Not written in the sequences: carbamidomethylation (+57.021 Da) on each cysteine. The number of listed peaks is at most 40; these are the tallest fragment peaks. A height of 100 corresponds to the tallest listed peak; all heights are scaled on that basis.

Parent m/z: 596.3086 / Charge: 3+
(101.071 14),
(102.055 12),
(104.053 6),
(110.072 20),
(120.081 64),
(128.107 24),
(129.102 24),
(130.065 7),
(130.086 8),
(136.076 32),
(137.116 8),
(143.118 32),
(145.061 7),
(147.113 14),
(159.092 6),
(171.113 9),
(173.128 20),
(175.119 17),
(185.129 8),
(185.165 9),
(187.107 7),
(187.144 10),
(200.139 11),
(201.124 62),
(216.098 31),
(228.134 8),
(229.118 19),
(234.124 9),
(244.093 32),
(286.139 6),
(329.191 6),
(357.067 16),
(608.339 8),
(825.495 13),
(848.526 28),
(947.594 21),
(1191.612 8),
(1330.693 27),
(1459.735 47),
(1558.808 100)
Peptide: DIVEDIEVRDLISDR - fairly high
Chemical formula: C75H127N21O29; Precursor mass error: -3.8 ppm; Cleavages seen: 5 of 14
Fragment matches: y(1) = 175.119, y(10)(2+) = 608.339, y(11) = 1330.693, y(12) = 1459.735, y(13) = 1558.808, b(2) = 229.118, a(2) = 201.124, immonium E = 102.055

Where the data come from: Source organism: Gallus gallus. Sample details: material: mitotic chromosome scaffold; silac mix: SMC2 on versus SMC2 off. Proteolysis was carried out with trypsin. Acquisition was done on LTQ Orbitrap Velos.